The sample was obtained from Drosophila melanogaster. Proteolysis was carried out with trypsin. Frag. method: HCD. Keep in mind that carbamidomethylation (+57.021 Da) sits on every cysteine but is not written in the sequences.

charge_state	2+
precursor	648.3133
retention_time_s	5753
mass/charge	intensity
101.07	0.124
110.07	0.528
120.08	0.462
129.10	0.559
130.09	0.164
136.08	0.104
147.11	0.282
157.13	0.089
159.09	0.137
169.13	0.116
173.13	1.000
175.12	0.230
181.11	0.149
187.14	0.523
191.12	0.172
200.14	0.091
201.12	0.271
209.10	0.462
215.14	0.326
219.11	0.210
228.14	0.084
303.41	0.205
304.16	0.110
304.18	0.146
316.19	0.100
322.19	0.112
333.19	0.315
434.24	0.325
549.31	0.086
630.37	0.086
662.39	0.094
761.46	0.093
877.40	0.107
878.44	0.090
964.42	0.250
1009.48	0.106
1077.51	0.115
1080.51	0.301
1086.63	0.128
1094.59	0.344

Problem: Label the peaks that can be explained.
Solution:
m/z 175.12: y1 +R
m/z 304.16: y2 +E
m/z 877.40: y7
m/z 964.42: y8 +S
m/z 1077.51: y9 +L
m/z 219.11: b2 +FA
m/z 191.12: a2
m/z 120.08: imm F

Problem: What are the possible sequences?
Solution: FALSTDELDER
Conf.: secure, 99%
Other candidates: none found

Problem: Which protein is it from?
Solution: Procollagen-lysine,2-oxoglutarate 5-dioxygenase (Plod, Q9VTH0), residues 347 to 357.

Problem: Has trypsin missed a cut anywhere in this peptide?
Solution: No missed sites.